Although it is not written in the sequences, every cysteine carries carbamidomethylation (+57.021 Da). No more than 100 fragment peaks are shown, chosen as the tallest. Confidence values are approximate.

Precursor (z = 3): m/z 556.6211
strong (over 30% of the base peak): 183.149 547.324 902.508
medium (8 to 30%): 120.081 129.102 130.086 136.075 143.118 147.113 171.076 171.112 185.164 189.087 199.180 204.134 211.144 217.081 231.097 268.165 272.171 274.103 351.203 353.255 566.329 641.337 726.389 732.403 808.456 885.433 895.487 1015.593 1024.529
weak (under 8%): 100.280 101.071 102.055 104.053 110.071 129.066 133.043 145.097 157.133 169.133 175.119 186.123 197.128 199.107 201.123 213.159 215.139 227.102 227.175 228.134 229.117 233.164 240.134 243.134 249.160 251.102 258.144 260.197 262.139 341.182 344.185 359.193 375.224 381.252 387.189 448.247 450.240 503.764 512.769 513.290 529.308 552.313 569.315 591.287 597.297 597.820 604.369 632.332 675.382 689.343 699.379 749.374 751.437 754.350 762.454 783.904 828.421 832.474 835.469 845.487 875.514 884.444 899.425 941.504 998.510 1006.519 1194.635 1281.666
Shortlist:
- TDGLSGLESGFTKLDK 99%
Mods: none
Bonds covered: 14 of 15
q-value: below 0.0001
Neutral mass: 1666.841 Da
Order taken from the database: T12-K13
Peak assignments:
147.113  y1
262.139  y2
375.224  y3
604.369  y5
751.437  y6
808.456  y7
895.487  y8
448.247  y8^2
1024.529  y9
512.769  y9^2
569.315  y10^2
1194.635  y11
597.820  y11^2
1281.666  y12
641.337  y12^2
726.389  y14^2
783.904  y15^2
217.081  b2
274.103  b3
387.189  b4
129.102  y1-H2O
130.086  y1-NH3
1006.519  y9-H2O
503.764  y9-H2O^2
632.332  y12-H2O^2
189.087  a2
359.193  a4
240.134  internal GLS-H2O
258.144  internal GLS
102.055  Imm-E
120.081  Imm-F

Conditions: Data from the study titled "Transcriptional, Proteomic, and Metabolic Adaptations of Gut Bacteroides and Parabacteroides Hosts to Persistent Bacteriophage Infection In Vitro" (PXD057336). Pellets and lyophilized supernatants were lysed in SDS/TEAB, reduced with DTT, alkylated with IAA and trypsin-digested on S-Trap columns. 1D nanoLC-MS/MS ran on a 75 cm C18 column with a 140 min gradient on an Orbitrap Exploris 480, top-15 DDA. The peptides result from digestion with trypsin. Which instrument and fragmentation? Orbitrap Exploris 480 and HCD.